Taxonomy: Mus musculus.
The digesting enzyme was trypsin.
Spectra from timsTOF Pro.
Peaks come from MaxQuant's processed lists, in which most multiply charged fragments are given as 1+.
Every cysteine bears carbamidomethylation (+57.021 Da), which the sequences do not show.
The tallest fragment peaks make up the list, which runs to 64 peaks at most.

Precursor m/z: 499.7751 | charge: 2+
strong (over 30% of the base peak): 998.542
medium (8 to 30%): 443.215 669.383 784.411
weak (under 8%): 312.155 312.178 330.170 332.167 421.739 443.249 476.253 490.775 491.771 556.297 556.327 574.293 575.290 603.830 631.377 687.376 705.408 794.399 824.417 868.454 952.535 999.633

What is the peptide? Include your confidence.
K(+86.04)DILMHR [90%]

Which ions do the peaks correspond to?
312.155 b2-H2O+, 312.178 y2+, 330.170 b2+, 443.215 y3+, 443.249 b3+, 490.775 prec-H2O++, 556.297 y4+, 556.327 b4+, 669.383 y5+, 687.376 b5+, 784.411 y6+, 998.542 prec+

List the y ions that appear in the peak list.
y2, y3, y4, y5 and y6.

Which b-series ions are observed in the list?
b2, b3, b4 and b5.